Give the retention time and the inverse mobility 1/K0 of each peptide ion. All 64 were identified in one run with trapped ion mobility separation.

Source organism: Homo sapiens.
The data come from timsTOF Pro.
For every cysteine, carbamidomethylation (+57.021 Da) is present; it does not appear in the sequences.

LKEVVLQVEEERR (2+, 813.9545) RT 36.3 min; 1/K0 = 1.107
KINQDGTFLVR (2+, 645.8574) RT 35.8 min; 1/K0 = 0.966
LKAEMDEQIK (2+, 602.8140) RT 28.1 min; 1/K0 = 0.947
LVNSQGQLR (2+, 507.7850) RT 22.0 min; 1/K0 = 0.851
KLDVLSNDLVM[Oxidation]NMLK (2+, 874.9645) RT 77.2 min; 1/K0 = 1.135
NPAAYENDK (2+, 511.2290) RT 12.9 min; 1/K0 = 0.843
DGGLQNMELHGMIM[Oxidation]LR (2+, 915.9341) RT 68.1 min; 1/K0 = 1.183
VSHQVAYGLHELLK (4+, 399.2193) RT 44.7 min; 1/K0 = 0.787
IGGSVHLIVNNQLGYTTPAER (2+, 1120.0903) RT 57.3 min; 1/K0 = 1.264
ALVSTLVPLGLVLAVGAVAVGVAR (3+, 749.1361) RT 114.7 min; 1/K0 = 1.089
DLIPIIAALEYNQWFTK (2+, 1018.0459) RT 111.7 min; 1/K0 = 1.170
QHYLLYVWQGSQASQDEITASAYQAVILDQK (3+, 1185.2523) RT 89.5 min; 1/K0 = 1.124
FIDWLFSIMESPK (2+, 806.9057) RT 107.1 min; 1/K0 = 1.113
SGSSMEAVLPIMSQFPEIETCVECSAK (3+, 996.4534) RT 101.2 min; 1/K0 = 1.201
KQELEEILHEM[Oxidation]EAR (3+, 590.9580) RT 41.5 min; 1/K0 = 0.890
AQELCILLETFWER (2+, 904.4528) RT 105.0 min; 1/K0 = 1.116
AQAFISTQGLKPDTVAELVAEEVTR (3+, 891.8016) RT 93.2 min; 1/K0 = 1.040
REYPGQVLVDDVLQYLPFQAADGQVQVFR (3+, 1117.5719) RT 108.2 min; 1/K0 = 1.112
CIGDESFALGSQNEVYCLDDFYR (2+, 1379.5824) RT 88.4 min; 1/K0 = 1.355
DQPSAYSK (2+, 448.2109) RT 9.3 min; 1/K0 = 0.797
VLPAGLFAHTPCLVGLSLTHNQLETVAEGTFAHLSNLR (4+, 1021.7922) RT 102.7 min; 1/K0 = 1.233
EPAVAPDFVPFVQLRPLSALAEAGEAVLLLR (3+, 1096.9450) RT 113.8 min; 1/K0 = 1.152
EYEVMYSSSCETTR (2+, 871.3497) RT 39.6 min; 1/K0 = 1.083
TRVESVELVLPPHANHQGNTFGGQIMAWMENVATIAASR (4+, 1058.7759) RT 102.3 min; 1/K0 = 1.079
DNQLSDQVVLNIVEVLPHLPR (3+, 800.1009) RT 106.1 min; 1/K0 = 1.025
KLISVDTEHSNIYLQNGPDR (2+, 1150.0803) RT 47.4 min; 1/K0 = 1.267
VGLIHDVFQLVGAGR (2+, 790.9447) RT 82.9 min; 1/K0 = 1.099
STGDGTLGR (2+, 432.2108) RT 9.7 min; 1/K0 = 0.789
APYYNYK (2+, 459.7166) RT 26.0 min; 1/K0 = 0.800
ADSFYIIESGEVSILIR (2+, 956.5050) RT 101.2 min; 1/K0 = 1.161
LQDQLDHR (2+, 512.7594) RT 16.8 min; 1/K0 = 0.880
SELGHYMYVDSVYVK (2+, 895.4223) RT 57.9 min; 1/K0 = 1.153
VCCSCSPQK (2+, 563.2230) RT 4.7 min; 1/K0 = 0.873
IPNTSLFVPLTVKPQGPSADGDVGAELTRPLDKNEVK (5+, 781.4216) RT 75.8 min; 1/K0 = 1.056
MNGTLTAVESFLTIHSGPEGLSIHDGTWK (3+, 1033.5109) RT 89.6 min; 1/K0 = 1.172
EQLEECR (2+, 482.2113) RT 15.7 min; 1/K0 = 0.827
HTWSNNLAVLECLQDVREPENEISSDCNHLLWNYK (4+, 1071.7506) RT 84.1 min; 1/K0 = 1.172
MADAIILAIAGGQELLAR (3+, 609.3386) RT 104.3 min; 1/K0 = 0.959
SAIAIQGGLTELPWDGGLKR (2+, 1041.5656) RT 76.9 min; 1/K0 = 1.294
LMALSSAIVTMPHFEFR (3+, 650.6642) RT 88.5 min; 1/K0 = 0.960
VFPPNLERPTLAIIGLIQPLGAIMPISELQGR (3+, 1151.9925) RT 111.5 min; 1/K0 = 1.150
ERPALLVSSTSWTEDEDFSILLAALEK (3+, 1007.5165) RT 106.4 min; 1/K0 = 1.097
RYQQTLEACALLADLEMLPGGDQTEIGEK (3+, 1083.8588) RT 96.8 min; 1/K0 = 1.082
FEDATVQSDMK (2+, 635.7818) RT 34.2 min; 1/K0 = 0.941
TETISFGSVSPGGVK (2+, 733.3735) RT 54.3 min; 1/K0 = 1.022
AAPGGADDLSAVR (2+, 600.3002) RT 34.8 min; 1/K0 = 0.906
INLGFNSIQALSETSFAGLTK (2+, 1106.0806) RT 97.8 min; 1/K0 = 1.264
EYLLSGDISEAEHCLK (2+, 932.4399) RT 63.4 min; 1/K0 = 1.202
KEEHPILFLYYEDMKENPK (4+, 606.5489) RT 59.1 min; 1/K0 = 0.934
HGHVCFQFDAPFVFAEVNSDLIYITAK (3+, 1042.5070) RT 102.7 min; 1/K0 = 1.064
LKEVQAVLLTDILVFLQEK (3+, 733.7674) RT 109.4 min; 1/K0 = 0.932
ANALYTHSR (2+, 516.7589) RT 9.1 min; 1/K0 = 0.859
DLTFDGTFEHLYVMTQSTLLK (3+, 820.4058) RT 104.8 min; 1/K0 = 1.042
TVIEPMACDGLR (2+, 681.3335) RT 50.1 min; 1/K0 = 0.982
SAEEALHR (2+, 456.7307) RT 9.6 min; 1/K0 = 0.807
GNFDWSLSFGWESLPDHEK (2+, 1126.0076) RT 87.5 min; 1/K0 = 1.239
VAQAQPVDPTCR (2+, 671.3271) RT 26.5 min; 1/K0 = 0.915
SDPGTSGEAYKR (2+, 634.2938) RT 13.5 min; 1/K0 = 0.933
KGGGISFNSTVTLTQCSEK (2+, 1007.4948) RT 47.3 min; 1/K0 = 1.171
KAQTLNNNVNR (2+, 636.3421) RT 4.7 min; 1/K0 = 0.957
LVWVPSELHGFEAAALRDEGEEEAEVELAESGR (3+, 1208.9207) RT 90.8 min; 1/K0 = 1.220
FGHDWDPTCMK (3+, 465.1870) RT 43.1 min; 1/K0 = 0.768
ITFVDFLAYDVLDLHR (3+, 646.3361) RT 107.0 min; 1/K0 = 0.912
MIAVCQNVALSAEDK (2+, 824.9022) RT 51.9 min; 1/K0 = 1.082